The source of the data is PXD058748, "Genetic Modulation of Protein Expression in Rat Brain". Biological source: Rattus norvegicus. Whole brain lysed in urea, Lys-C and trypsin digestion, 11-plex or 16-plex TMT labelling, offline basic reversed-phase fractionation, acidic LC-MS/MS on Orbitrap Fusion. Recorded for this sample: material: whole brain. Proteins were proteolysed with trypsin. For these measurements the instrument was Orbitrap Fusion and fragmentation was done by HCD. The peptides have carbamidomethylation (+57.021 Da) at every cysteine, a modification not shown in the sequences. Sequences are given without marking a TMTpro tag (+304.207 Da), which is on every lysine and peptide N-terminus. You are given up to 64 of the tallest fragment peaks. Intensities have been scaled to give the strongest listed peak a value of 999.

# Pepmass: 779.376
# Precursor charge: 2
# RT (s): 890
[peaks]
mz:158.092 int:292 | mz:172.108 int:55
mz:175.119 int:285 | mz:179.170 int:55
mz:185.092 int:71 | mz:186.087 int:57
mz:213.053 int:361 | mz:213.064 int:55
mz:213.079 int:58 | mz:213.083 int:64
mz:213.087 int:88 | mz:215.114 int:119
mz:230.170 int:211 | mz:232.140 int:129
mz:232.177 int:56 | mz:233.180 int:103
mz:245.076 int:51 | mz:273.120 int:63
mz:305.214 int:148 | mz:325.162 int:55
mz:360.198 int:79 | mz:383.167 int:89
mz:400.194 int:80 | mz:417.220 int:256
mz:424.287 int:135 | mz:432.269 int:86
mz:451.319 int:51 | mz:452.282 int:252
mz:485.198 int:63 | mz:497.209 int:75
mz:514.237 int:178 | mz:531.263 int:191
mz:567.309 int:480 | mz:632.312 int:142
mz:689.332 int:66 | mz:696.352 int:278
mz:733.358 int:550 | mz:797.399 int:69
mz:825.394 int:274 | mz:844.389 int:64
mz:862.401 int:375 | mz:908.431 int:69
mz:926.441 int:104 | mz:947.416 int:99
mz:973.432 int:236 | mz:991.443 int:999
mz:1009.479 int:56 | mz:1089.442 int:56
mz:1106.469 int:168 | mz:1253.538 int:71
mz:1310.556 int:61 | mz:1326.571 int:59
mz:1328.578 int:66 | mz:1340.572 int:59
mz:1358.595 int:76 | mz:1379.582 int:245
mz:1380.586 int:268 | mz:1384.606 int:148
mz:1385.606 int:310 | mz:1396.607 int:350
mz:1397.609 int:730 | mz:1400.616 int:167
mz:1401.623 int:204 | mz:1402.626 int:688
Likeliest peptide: FDEETTNGQGR
Posterior probability: 0.99
Modified residues: only the fixed ones | Molecular formula: C58[13C]7H101N17[15N]2O25 | Bond coverage: 10 of 10 | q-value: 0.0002 | Protein: Tropomodulin-2 (Tmod2, P70566) | Neutral mass: 1556.737 Da | Order taken from the database: none
What each peak is: y9 at 991.443 | y7 at 733.358 | b2 at 567.309 | y8 at 862.401 | y1-17 at 158.092 | y1 at 175.119 | b3 at 696.352 | b4 at 825.394 | y4 at 417.220 | b1 at 452.282 | y9-18 at 973.432 | y5 at 531.263 | y5-17 at 514.237 | y10 at 1106.469 | cleaved tag at 305.214 | y6 at 632.312 | a1 at 424.287 | y2 at 232.140 | y2-17 at 215.114 | b5 at 926.441 | y4-17 at 400.194 | y3 at 360.198 | b5-18 at 908.431 | a4 at 797.399 | y8-18 at 844.389 | internal TNG at 273.120 | internal GQ at 186.087 | b6-18 at 1009.479 | y10-17 at 1089.442 | internal DE at 245.076